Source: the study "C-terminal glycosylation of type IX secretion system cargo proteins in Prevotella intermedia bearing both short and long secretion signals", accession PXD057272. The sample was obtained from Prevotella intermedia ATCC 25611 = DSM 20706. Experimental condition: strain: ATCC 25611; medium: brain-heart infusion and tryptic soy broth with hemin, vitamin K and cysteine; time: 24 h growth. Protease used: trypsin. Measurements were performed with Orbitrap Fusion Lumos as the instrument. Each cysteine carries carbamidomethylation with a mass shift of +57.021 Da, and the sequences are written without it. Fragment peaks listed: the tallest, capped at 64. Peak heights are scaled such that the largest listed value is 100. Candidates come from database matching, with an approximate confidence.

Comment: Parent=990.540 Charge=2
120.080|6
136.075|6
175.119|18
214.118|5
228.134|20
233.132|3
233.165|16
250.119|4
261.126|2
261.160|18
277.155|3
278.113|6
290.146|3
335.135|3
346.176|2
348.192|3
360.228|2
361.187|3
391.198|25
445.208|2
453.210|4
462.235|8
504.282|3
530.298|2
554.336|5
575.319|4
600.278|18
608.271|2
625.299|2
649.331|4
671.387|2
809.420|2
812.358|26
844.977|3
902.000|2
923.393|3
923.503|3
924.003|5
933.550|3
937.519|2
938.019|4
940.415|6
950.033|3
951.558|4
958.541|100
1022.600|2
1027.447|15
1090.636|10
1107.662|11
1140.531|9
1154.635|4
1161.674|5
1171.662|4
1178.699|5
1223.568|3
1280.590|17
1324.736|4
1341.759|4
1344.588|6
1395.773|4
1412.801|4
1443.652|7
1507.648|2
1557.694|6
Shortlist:
- INYLAYAPEIAAVM[Oxidation]LRR (prob. 90%)
Modified residues: oxidation on M14
Calculated monoisotopic mass: 1979.0663 Da
Intensity explained: 43%
Backbone bonds with an ion: 6 of 16
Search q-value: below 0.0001
Observed mass: 1979.065 Da
Fragment assignments:
ion	m/z
precursor-CH4SO++	958.541
b3	391.198
b2	228.134
y1	175.119
y10-CH4SO	1107.662
immonium Y	136.075
y11-CH4SO	1178.699
y12-CH4SO	1341.759
y10	1171.662
y13-CH4SO	1412.801
y10-NH3	1154.635
b5	575.319
b4	504.282
b7	809.420
Likely interfering peptide: LFVNYGM[Oxidation]LSQPDFYDR [z=2] - b2 261.160, y2 290.146, b3 360.228, y3 453.210, y4 600.278, y6 812.358, y7 940.415, y8 1027.447, y9 1140.531, y11 1344.588, y12 1507.648